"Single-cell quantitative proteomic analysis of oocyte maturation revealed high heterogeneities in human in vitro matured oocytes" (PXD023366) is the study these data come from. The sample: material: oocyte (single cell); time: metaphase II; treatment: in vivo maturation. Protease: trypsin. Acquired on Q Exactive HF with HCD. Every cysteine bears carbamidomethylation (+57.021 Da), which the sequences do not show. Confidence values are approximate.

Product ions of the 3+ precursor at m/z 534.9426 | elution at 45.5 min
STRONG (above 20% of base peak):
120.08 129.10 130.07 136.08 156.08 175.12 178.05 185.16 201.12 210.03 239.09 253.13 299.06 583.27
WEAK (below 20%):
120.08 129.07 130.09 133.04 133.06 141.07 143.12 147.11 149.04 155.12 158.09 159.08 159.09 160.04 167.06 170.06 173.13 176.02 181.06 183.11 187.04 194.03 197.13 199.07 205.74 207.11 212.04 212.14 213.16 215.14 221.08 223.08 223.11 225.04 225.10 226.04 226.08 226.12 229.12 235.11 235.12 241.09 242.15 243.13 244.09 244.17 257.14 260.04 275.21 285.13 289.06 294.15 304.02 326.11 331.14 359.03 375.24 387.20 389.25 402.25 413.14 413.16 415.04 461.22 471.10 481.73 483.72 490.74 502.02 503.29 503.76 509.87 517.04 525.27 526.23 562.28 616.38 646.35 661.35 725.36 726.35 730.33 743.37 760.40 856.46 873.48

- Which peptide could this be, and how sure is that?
  - KFIQENIFGICPH [0.99]

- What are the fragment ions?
  immonium F = 120.08 | immonium C(cam) = 133.04 | y1 = 156.08 | y2-H2O = 235.12 | y2 = 253.13 | int(GIC) = 331.14 | b3 = 389.25 | y3 = 413.16 | y5 = 583.27 | b5 = 646.35 | y6 = 730.33 | b6-NH3 = 743.37 | b6 = 760.40 | b7-NH3 = 856.46 | b7 = 873.48